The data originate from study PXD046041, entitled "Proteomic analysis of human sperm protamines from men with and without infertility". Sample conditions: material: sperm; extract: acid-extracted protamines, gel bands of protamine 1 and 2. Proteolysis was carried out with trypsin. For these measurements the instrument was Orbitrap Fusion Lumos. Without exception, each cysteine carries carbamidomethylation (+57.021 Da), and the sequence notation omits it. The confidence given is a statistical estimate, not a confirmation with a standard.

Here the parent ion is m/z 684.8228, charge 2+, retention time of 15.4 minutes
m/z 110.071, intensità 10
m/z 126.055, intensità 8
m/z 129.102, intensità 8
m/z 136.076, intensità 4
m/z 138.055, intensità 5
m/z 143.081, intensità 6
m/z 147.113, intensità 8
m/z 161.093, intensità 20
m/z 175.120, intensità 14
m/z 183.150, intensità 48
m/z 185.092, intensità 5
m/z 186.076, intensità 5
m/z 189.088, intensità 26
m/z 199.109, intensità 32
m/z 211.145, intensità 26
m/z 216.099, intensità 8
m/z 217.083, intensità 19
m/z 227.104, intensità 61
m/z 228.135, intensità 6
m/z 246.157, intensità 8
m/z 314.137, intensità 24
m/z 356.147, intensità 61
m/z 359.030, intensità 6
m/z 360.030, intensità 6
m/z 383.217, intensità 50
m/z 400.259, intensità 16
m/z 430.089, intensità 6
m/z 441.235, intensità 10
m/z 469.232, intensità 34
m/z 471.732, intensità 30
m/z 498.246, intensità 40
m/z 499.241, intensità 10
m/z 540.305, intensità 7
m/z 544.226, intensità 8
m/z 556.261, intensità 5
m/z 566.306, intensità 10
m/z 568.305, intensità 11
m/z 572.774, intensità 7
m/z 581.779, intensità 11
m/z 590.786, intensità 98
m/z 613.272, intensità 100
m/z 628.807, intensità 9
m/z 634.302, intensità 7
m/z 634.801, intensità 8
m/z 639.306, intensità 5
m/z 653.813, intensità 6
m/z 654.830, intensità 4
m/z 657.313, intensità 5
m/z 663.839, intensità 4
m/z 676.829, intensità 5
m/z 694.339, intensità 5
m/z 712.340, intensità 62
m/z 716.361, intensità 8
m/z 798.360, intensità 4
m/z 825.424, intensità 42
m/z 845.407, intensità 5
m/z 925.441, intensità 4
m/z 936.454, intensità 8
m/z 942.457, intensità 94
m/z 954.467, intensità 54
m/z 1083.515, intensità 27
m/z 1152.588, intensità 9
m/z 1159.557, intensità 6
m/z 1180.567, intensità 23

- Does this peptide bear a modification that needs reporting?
  Yes, the peptide carries deamidation on N8.

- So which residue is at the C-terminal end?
  The residue is arginine (R).

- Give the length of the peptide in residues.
  It has 12 residues.

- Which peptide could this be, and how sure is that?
  TSPEELVN[Deamidated]DHAR, probability 99%

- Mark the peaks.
  110.071 -> Imm-H, 161.093 -> a2, 175.120 -> y1, 185.092 -> int. SP, 189.088 -> b2, 199.109 -> int. PE-CO, 227.104 -> int. PE, 246.157 -> y2, 314.137 -> int. SPE, 356.147 -> int. PEE, 383.217 -> y3, 469.232 -> int. PEEL, 498.246 -> y4, 544.226 -> b5, 568.305 -> int. PEELV, 581.779 -> y10-H2O++, 590.786 -> y10++, 613.272 -> y5, 634.302 -> y11++, 634.801 -> y11++ 13C, 639.306 -> b6-H2O, 657.313 -> b6, 712.340 -> y6, 825.424 -> y7, 936.454 -> y8-H2O, 954.467 -> y8, 1083.515 -> y9, 1180.567 -> y10

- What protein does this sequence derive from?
  Sperm protein associated with the nucleus on the X chromosome C (SPANXC, Q9NY87), residues 62 to 73 (not unique: other genes encoding it, 1).